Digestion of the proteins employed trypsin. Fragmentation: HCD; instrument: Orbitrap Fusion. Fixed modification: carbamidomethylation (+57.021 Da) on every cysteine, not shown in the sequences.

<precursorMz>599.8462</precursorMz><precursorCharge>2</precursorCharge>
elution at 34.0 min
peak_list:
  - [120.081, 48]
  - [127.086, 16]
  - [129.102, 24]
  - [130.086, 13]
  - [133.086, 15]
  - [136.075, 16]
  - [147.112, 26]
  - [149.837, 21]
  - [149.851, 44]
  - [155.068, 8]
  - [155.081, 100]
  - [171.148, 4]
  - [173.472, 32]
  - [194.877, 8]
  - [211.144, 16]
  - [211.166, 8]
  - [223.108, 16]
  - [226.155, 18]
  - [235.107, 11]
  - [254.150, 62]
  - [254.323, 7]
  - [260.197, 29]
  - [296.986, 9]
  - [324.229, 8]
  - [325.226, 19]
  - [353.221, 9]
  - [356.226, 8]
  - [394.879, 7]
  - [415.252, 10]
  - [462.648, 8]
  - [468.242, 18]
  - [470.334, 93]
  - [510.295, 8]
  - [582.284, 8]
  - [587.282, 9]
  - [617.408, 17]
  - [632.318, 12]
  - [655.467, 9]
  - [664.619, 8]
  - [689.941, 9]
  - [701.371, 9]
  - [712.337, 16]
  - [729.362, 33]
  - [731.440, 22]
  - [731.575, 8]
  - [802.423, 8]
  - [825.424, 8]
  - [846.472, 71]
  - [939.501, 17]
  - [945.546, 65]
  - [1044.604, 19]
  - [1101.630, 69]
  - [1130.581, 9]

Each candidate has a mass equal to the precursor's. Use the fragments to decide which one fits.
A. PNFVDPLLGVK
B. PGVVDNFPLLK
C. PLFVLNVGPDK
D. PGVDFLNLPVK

Pick B, PGVVDNFPLLK. b and y ion matches: 2 for A, 16 for B, 3 for C and 6 for D.

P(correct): 0.99
Annotation:
mz,ion
155.08,b2
470.33,y4
846.47,y7
1101.63,y10
945.55,y8
254.15,b3
120.08,imm. F
729.36,b7
260.20,y2
147.11,y1
129.10,y1-18
731.44,y6
1044.60,y9
325.23,a4
468.24,b5
226.16,a3
617.41,y5
939.50,b9
211.14,int(PL)
127.09,a2
712.34,b7-17
130.09,y1-17
353.22,b4
582.28,b6
324.23,int(PLL)